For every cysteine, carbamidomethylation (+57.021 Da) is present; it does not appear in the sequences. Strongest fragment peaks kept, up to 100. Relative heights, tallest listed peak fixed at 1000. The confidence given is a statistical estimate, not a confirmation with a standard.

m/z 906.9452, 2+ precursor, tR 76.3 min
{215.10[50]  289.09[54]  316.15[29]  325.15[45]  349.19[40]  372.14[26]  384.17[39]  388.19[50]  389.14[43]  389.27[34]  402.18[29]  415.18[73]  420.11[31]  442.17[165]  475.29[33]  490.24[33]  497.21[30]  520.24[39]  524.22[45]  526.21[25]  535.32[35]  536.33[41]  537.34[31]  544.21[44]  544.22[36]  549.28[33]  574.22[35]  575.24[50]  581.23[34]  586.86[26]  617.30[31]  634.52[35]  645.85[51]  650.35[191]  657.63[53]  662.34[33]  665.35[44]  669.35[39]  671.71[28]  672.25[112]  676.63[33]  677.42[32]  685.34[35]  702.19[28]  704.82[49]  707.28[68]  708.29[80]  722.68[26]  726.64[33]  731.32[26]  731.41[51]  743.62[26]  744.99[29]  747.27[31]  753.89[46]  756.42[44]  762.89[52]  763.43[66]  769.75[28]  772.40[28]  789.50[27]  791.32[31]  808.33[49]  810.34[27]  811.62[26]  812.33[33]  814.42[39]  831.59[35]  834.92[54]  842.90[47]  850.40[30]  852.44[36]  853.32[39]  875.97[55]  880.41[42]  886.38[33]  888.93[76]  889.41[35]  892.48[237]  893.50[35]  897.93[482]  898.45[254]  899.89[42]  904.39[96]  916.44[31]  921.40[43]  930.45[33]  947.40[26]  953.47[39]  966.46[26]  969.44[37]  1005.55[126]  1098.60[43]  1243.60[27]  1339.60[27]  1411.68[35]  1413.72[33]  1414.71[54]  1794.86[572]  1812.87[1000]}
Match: QCIGTM[+15.9949]TIEIDFLQK (confidence 99%)
Mods: oxidation on M6
Formula: C78H129N19O26S2
Theoretical neutral mass: 1811.8798 Da
Precursor mass error: -2.2 ppm
Matched intensity: 43%
Bonds covered: 9 of 14
Protein: Vesicle-fusing ATPase (NSF, A0A3Q1LSE5)
Residues: 90-104
Labelled peaks: {"y4": 535.32, "y5": 650.35, "y6": 763.43, "y7": 892.48, "y8": 1005.55, "y12": 1411.68, "y13++": 762.89, "y14++": 842.90, "b2": 289.09, "b3": 402.18, "b6": 707.28, "b7": 808.33, "b8": 921.40, "y13-H2O++": 753.89, "b3-H2O": 384.17, "b4-NH3": 442.17, "b7-NH3": 791.32, "b8-NH3": 904.39, "p-H2O++": 897.93, "p": 1812.87}

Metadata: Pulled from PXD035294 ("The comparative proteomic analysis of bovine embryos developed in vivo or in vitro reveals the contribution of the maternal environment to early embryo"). Sample species: Bos taurus. Conditions of this sample: material: pool of 4 embryos; time: 8-12 cell stage. The protein sample was treated with trypsin for digestion. Mass spectrometer used: timsTOF.